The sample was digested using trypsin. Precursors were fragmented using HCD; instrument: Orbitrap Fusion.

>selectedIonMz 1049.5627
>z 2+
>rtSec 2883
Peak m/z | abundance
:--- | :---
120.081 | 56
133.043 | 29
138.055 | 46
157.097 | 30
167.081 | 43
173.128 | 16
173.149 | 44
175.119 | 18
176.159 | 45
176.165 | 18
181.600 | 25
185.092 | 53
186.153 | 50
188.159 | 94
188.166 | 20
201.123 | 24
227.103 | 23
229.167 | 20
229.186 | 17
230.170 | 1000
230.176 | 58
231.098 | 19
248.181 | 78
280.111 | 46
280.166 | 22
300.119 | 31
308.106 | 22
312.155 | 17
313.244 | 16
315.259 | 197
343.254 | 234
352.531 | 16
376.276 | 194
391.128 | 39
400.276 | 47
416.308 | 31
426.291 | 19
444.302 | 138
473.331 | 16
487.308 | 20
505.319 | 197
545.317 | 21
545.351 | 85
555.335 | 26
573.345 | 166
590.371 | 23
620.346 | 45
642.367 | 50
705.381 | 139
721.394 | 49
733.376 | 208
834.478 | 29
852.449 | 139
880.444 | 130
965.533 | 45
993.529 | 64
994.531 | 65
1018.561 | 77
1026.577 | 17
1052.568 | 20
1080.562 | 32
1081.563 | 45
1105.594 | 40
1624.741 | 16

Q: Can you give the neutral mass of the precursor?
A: 2097.111 Da, the result of (m/z minus 1.00728) times 2.

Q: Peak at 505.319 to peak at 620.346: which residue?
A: Delta = 115.027; match: aspartate (D) (residue mass 115.027).

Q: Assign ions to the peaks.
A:
- 120.081: immonium F
- 133.043: immonium C(cam)
- 157.097: internal SP-CO
- 167.081: internal SP-H2O
- 173.128: internal LS-CO
- 185.092: internal SP
- 201.123: internal LS
- 230.170: intact tag
- 231.098: internal TE
- 280.111: internal C[Carbamidomethyl]F-CO
- 308.106: internal C[Carbamidomethyl]F
- 315.259: a1
- 343.254: b1
- 376.276: y1
- 391.128: internal TEC[Carbamidomethyl]
- 416.308: a2
- 426.291: b2-H2O
- 444.302: b2
- 487.308: y2-H2O
- 505.319: y2
- 545.351: a3
- 555.335: b3-H2O
- 573.345: b3
- 620.346: y3
- 705.381: a4
- 721.394: y4
- 733.376: b4
- 834.478: y5
- 852.449: a5
- 880.444: b5
- 965.533: a6
- 993.529: b6
- 994.531: b6 iso1
- 1018.561: y7
- 1052.568: a7
- 1080.562: b7
- 1105.594: y8

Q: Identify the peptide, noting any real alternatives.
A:
  [TMT6plex]-LTEC[Carbamidomethyl]FLSPSLTDEK[TMT6plex] [0.99]